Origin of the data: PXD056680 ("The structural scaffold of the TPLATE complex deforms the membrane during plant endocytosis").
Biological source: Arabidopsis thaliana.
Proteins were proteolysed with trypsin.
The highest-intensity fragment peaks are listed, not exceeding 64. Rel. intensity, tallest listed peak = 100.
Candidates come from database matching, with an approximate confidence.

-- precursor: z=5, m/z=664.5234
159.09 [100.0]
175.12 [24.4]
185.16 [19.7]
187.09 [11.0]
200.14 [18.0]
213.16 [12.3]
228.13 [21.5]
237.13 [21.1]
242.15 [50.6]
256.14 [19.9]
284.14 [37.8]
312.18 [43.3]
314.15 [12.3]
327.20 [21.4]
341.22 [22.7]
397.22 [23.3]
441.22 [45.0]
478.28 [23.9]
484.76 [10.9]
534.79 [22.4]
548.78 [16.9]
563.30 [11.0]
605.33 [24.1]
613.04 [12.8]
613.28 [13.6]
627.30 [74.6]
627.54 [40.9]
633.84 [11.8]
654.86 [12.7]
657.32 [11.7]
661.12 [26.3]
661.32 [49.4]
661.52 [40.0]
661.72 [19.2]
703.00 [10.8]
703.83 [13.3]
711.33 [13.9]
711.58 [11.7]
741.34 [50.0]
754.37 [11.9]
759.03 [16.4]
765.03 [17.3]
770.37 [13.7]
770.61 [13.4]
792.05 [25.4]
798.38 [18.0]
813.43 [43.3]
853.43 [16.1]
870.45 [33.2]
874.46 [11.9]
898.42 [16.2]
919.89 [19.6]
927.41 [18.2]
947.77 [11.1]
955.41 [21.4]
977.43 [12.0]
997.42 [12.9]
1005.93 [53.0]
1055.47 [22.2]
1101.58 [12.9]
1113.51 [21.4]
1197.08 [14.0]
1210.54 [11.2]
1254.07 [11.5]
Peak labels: 175.12 -> y(1), 312.18 -> y(2), 441.22 -> y(3), 627.30 -> y(4), 314.15 -> y(4)(2+), 741.34 -> y(5), 927.41 -> y(6), 1113.51 -> y(8), 703.83 -> y(10)(2+), 919.89 -> y(14)(2+), 955.41 -> y(15)(2+), 1005.93 -> y(16)(2+), 1055.47 -> y(17)(2+), 947.77 -> y(23)(3+), 242.15 -> b(2), 341.22 -> b(3), 478.28 -> b(4), 813.43 -> b(7), 548.78 -> b(9)(2+), 605.33 -> b(10)(2+), 654.86 -> b(11)(2+), 703.00 -> b(18)(3+), 765.03 -> b(20)(3+), 997.42 -> y(16)-NH3(2+), 661.12 -> prec-NH3(5+), 185.16 -> internal LV-CO, 200.14 -> internal QV-CO, 213.16 -> internal LV, 228.13 -> internal QV, 237.13 -> internal VH, 256.14 -> internal PW-CO, 284.14 -> internal PW, 397.22 -> internal PWL, 159.09 -> imm(W), 661.32 -> prec-NH3(5+)+i, 661.52 -> prec-NH3(5+)+2i, 661.72 -> prec-NH3(5+)+3i
Likeliest peptide: IQVHPTHPWLVTADDSDH(cam)VSVWNWEHR - 70%; alternatively another sequence or form - 30%